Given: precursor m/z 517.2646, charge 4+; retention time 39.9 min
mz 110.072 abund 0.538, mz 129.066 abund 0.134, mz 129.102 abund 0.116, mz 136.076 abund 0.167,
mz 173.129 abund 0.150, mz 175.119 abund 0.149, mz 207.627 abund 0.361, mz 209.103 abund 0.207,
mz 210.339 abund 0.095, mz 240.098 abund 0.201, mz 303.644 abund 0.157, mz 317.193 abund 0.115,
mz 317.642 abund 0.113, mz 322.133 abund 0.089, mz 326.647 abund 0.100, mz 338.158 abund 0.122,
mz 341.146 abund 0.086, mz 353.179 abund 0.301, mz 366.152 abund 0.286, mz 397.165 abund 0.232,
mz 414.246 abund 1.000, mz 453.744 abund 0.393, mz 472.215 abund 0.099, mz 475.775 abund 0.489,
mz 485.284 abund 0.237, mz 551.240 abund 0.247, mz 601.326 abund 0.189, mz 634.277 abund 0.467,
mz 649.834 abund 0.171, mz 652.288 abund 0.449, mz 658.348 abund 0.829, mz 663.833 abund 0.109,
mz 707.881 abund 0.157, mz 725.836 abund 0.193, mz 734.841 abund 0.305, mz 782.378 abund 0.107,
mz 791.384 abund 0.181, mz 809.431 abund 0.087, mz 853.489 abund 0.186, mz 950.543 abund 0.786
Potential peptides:
* HAMGPGTVNGGHPPSALAPAAR | confident, 99%
Molecular formula: C88H140N30O26S
Error: +0.8 ppm
Intensity explained: 82%
Bond coverage: 13 of 21
From protein: Cbp/p300-interacting transactivator 2 (CITED2, Q99967)
Taxon: Homo sapiens
Precursor neutral mass: 2065.029 Da
Ion assignments: 175.119 -> y1; 317.193 -> y3; 414.246 -> y4; 207.627 -> y4^2; 485.284 -> y5; 853.489 -> y9; 950.543 -> y10; 475.775 -> y10^2; 601.326 -> y13^2; 658.348 -> y14^2; 707.881 -> y15^2; 209.103 -> b2; 397.165 -> b4; 551.240 -> b6; 652.288 -> b7; 326.647 -> b7^2; 734.841 -> b16^2; 791.384 -> b17^2; 649.834 -> y14-NH3^2; 322.133 -> b3-H2O; 634.277 -> b7-H2O; 317.642 -> b7-H2O^2; 725.836 -> b16-H2O^2; 782.378 -> b17-H2O^2; 353.179 -> PPSA internal; 366.152 -> NGGH internal; 110.072 -> H immonium

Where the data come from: organism=Homo sapiens. Experimental condition: strain: U2OS; material: cells; method: Q Exactive HF. Digest: trypsin. Frag. method: HCD.